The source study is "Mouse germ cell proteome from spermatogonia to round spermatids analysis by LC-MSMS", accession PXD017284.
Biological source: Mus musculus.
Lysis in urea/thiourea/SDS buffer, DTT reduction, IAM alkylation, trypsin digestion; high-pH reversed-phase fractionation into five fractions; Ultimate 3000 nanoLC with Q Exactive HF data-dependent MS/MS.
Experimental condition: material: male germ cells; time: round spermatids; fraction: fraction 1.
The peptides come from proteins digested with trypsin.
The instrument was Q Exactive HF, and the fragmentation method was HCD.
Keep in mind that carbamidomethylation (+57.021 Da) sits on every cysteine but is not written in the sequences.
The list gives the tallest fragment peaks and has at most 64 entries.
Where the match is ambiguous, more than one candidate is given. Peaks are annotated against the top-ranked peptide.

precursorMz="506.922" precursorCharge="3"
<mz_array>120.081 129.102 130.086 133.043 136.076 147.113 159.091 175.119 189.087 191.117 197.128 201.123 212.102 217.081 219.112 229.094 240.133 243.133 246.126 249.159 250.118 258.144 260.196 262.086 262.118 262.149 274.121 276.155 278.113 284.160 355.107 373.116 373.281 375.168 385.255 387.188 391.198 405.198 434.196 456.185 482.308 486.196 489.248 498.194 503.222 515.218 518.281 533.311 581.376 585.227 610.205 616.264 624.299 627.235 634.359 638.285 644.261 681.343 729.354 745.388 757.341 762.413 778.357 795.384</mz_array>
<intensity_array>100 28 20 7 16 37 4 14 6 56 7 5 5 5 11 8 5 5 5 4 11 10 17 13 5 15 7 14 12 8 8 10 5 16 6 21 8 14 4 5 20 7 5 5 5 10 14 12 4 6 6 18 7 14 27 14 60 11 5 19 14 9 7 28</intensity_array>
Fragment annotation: 147.11 y1 +K, 260.20 y2 +I, 373.28 y3 +L, 533.31 y4 +C, 634.36 y5 +T, 762.41 y6 +Q, 515.22 b4, 644.26 b5 +E, 757.34 b6 +L, 129.10 y1-H2O, 130.09 y1-NH3, 745.39 y6-NH3, 498.19 b4-NH3, 627.24 b5-NH3, 434.20 b7-H2O++, 616.26 a5, 729.35 a6, 375.17 int. TCL, 133.04 Imm-C(cam)
Hits: {"NDREELQTCLIK": "almost certain, 99%"}
Elemental formula: C62H107N19O23S; Share of listed intensity explained: 37%; Cleavages seen: 8 of 11; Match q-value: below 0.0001; Protein match: PAS domain-containing serine/threonine-protein kinase (Pask, Q8CEE6); Residues the ladder does not order: N1-E4
Apparently also in the isolation window: AFNYIEEK/2 at m/z 507.25, with 219.11 b2, 276.16 y2, 405.20 y3, 518.28 y4, 681.34 y5, 795.38 y6